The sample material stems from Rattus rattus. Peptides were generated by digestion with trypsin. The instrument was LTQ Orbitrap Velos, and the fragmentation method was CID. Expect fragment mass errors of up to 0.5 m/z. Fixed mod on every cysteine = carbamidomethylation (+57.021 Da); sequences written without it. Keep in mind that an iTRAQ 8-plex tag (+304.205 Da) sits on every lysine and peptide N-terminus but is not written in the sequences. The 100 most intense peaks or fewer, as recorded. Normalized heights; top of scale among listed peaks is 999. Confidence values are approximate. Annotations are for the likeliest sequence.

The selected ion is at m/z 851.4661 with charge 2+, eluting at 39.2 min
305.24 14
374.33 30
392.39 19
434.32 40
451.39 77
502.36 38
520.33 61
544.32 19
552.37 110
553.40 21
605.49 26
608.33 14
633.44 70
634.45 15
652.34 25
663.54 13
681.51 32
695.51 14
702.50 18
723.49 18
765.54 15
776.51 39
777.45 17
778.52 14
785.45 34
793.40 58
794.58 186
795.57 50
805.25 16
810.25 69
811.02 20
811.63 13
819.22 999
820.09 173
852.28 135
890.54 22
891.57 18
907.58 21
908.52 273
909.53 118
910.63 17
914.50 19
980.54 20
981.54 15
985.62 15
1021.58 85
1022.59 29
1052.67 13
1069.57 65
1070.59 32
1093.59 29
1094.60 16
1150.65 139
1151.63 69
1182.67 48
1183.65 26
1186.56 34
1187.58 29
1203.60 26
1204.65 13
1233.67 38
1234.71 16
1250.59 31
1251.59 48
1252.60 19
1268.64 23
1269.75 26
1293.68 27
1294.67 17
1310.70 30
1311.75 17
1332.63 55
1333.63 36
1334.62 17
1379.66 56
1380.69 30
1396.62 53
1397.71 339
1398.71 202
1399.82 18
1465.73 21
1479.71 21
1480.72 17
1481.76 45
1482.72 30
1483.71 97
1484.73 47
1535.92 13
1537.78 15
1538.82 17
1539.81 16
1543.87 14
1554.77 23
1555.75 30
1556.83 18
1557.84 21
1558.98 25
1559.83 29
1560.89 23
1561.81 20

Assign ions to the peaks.
434.32 y1-NH3
451.39 y1
502.36 b2-H2O
520.33 b2
552.37 y2
553.40 y2 M+1
605.49 a3
633.44 b3
634.45 b3 M+1
681.51 y3
793.40 b4
794.58 y4
795.57 y4 M+1
890.54 b5-H2O
908.52 b5
909.53 y5
910.63 y5 M+1
1021.58 b6
1022.59 b6 M+1
1069.57 y6
1070.59 y6 M+1
1150.65 b7
1151.63 b7 M+1
1182.67 y7
1183.65 y7 M+1
1233.67 b8-H2O
1251.59 b8
1252.60 b8 M+1
1293.68 y8-NH3
1294.67 y8-NH3 M+1
1310.70 y8
1311.75 y8 M+1

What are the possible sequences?
1) SQLCDLETK [0.99]

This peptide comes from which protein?
DNA (cytosine-5)-methyltransferase 1 (Dnmt1, Q9Z330, Rattus norvegicus), residues 59 to 67.

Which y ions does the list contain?
y1, y2, y3, y4, y5, y6, y7 and y8.